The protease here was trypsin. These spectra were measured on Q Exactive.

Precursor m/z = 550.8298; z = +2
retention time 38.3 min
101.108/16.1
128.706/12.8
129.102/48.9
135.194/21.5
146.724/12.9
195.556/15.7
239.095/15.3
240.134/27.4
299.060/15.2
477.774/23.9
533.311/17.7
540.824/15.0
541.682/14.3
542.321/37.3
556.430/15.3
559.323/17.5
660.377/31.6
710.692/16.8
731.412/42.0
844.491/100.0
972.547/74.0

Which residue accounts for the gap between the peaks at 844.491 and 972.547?
Observed 128.056, residue mass 128.059, matched to glutamine (Q).

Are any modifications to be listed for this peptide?
Yes; a diglycine remnant of ubiquitin on K6.

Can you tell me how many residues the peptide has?
Residue count: 9.

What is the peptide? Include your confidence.
1) KQLATK[GG]AAR, probability 0.99

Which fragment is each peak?
101.108 → a1
240.134 → b2-17
477.774 → y8-18(2+)
542.321 → b5
559.323 → y4
660.377 → y5
731.412 → y6
844.491 → y7
972.547 → y8

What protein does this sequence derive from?
Histone H3.3 (H3-3A, P84243), residues 19 to 27; the same sequence is also encoded elsewhere (other genes: 4).

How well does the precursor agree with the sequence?
Using the theoretical m/z of 550.8304, one obtains an error of -1.0 ppm.